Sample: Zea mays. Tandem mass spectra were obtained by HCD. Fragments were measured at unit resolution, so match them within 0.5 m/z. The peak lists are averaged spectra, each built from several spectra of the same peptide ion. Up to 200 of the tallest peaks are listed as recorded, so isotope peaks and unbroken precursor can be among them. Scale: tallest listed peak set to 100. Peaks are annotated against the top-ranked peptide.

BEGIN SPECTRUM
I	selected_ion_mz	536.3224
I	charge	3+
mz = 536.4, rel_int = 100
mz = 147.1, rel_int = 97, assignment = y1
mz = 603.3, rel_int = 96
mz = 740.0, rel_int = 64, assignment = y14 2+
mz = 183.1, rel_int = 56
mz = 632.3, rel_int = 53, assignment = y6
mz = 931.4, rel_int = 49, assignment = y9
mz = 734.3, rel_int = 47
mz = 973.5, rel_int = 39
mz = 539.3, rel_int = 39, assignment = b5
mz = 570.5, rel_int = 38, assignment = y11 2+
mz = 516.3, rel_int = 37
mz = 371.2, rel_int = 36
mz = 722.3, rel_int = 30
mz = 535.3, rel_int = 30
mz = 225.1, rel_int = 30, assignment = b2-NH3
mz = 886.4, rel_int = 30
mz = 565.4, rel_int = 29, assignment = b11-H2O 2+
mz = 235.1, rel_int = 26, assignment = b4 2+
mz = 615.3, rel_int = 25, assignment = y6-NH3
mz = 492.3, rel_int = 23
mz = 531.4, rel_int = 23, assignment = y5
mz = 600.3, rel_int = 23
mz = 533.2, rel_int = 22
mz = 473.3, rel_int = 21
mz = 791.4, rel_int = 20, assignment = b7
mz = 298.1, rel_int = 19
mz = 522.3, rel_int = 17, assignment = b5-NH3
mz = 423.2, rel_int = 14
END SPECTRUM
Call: KLLLAHDLATAAELK - firm, 99%
Modified residues: none; Molecular formula: C73H127N19O21; Calculated mass: 1605.9454 Da; Matched intensity: 45%; Order not shown by the fragments: L8-A9, A11-L14